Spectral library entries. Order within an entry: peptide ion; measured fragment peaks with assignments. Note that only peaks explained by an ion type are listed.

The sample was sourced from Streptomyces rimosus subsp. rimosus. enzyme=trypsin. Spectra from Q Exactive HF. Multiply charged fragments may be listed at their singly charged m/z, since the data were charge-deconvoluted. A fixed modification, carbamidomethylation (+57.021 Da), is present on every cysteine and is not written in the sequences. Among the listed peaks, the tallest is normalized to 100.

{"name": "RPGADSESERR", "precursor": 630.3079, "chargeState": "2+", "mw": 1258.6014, "mz": [112.087, 157.109, 175.119, 254.162, 313.208, 331.222, 497.248, 713.321, 763.374, 929.392, 1068.479, 1085.496, 1103.509], "ab": [8, 16, 100, 6, 6, 5, 22, 8, 7, 19, 5, 61, 82], "annotation": ["R-NH3 immonium", "y1-H2O", "y1", "b2", "y2-H2O", "y2", "b5", "b7", "y6", "b9", "b10-NH3", "b10", "y10"]}
Estimated confidence: confident, 99%

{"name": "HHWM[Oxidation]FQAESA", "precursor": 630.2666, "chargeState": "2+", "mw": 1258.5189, "mz": [90.056, 101.072, 102.056, 110.072, 120.081, 159.076, 177.088, 189.087, 199.072, 201.088, 217.083, 275.127, 288.119, 461.207, 608.242, 727.314, 755.309, 819.370, 855.375, 883.370, 890.406, 937.384, 954.403], "ab": [14, 21, 21, 22, 20, 7, 61, 6, 11, 16, 12, 54, 17, 14, 54, 21, 37, 25, 25, 100, 18, 6, 42], "annotation": ["y1", "Q immonium", "E immonium", "H immonium", "F immonium", "y2-H2O", "y2", "internal ES-CO", "internal ES-H2O", "internal AE", "internal ES", "b2", "y3-H2O", "b3", "b4", "a5", "b5", "b6-CH4SO", "a6", "b6", "b7-CH4SO", "b7-NH3", "b7"]}
Estimated confidence: confident, 99%

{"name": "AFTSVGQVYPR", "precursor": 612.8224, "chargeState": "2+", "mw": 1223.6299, "mz": [120.081, 136.076, 171.077, 175.119, 187.108, 189.087, 191.118, 219.113, 255.145, 272.172, 285.157, 302.150, 320.161, 389.184, 435.236, 534.305, 662.364, 719.384, 818.453, 905.484, 1006.533], "ab": [45, 7, 7, 13, 31, 5, 49, 32, 9, 22, 5, 6, 9, 10, 18, 13, 11, 100, 30, 42, 42], "annotation": ["F immonium", "Y immonium", "internal TS-H2O", "y1", "internal SV", "internal TS", "a2", "b2", "y2-NH3", "y2", "internal VGQ", "b3-H2O", "b3", "b4-H2O", "y3", "y4", "y5", "y6", "y7", "y8", "y9"]}
Estimated confidence: confident, 99%